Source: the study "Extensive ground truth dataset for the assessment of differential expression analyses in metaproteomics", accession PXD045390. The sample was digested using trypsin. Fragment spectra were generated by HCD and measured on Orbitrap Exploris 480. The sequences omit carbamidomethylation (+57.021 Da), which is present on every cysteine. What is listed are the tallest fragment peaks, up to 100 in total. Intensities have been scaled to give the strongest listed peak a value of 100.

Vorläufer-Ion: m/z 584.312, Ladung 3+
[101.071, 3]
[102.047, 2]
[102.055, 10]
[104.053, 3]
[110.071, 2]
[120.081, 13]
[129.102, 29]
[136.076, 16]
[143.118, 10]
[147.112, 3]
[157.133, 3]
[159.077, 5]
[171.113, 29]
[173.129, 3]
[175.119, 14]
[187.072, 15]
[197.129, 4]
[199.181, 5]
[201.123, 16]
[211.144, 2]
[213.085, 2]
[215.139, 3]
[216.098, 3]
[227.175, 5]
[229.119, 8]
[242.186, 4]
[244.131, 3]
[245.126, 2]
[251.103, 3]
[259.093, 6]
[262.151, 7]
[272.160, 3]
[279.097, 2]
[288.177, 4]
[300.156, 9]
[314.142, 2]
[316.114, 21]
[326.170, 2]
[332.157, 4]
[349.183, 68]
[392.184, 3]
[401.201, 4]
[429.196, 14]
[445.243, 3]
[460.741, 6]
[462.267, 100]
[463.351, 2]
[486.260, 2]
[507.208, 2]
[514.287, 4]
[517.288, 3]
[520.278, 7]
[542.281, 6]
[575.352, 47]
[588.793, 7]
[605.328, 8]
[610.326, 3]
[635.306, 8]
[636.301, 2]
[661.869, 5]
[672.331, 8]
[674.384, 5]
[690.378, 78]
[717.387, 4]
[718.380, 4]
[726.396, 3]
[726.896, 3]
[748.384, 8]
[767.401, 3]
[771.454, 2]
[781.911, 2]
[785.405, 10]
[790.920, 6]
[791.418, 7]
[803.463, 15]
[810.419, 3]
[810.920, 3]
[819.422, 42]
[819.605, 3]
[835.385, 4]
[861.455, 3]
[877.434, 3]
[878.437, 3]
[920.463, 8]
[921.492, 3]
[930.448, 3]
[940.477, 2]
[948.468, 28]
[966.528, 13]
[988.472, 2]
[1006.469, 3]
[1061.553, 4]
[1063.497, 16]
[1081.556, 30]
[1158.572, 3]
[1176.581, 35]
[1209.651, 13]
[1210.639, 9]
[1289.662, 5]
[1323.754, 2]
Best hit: IGEEIKDYLDILSSR
Posterior probability: 99%
Mods: none; Share of listed intensity explained: 80%; Observed mass: 1749.914 Da; Order not fixed by the main ion series: none
Fragment ions: 462.267 = y4+; 690.378 = y6+; 349.183 = y3+; 575.352 = y5+; 819.422 = y14++; 1176.581 = b10+; 1081.556 = y9+; 171.113 = b2+; 948.468 = b8+; 316.114 = int GEE; 136.076 = immonium Y; 201.123 = int LS; 187.072 = int GE; 803.463 = y7+; 429.196 = b4+; 175.119 = y1+; 1209.651 = y10+; 966.528 = y8+; 785.405 = b7+; 102.055 = immonium E; 143.118 = a2+; 300.156 = b3+; 605.328 = y10++; 229.119 = int LD; 520.278 = int IKDY; 262.151 = y2+; 791.418 = y13++ isotope; 588.793 = b10++; 790.920 = y13++; 542.281 = b5+; 259.093 = int EE; 199.181 = int IL-CO; 1289.662 = b11+; 159.077 = int GE-CO; 661.869 = y11++; 227.175 = int IL; 242.186 = int IK; 514.287 = a5+; 401.201 = a4+; 1061.553 = b9+; 332.157 = y3-NH3+; 717.387 = y12-H2O++; 288.177 = y5++; 810.920 = y14-H2O++ isotope; 244.131 = int KD; 726.896 = y12++ isotope; 445.243 = y4-NH3+; 392.184 = int DYL; 173.129 = int LS-CO; 767.401 = b7-H2O+; 726.396 = y12++; 1158.572 = b10-H2O+; 810.419 = y14-H2O++; 272.160 = a3+; 251.103 = int DY-CO; 781.911 = y13-H2O++; 507.208 = int DYLD; 245.126 = y2-NH3+; 279.097 = int DY